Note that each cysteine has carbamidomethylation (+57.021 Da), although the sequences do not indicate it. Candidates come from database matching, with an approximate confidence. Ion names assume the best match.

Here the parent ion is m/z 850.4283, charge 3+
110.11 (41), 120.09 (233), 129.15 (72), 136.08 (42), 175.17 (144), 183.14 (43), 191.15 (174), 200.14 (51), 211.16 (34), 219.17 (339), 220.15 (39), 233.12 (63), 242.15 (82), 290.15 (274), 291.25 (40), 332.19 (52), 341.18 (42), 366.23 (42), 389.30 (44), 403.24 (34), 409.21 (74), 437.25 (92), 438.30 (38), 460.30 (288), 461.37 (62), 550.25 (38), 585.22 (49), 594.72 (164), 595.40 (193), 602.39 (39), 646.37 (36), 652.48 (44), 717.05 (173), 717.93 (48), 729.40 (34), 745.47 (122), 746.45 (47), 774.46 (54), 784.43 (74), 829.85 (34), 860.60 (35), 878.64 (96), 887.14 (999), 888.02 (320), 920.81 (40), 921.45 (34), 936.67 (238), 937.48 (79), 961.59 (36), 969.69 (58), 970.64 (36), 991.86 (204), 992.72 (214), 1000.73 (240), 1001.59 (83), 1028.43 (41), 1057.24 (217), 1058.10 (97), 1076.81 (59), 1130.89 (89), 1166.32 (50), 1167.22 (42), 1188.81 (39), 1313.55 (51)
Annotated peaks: 175.17 [y1], 460.30 [y4], 745.47 [y7], 860.60 [y8], 961.59 [y9], 1188.81 [y11], 594.72 [y11²⁺], 652.48 [y12²⁺], 774.46 [y14²⁺], 887.14 [y16²⁺], 936.67 [y17²⁺], 1000.73 [y18²⁺], 1057.24 [y19²⁺], 1130.89 [y20²⁺], 1166.32 [y21²⁺], 219.17 [b2], 290.15 [b3], 437.25 [b4], 550.25 [b5], 191.15 [a2], 717.05 [y13²⁺ or b13²⁺], 120.09 [imm F], 438.30 [b4 M+1], 461.37 [y4 M+1], 746.45 [y7 M+1]
Candidate sequences:
1) AFAFIQVPQDEDARTDAVDSVVR (confident, 99%)
Mods: none; Calculated mass: 2548.2558 Da; Error: +2.9 ppm; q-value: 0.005; Species: Mus musculus; Observed mass: 2548.263 Da; Peptide ends: one end was not made by the enzyme

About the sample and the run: Species: Mus musculus. The study asks how the C-terminal domain of the transcriptional coactivator PGC-1α binds RNA and assembles protein complexes in muscle cells. Recombinant His-tagged PGC-1α CTD was used to pull down interacting proteins from C2C12 myotube nuclear extracts, with or without RNase treatment, against no-bait controls; TMT proteomics was also performed. The digest was prepared with trypsin. Low-resolution MS/MS; allow 0.5 m/z on fragment masses.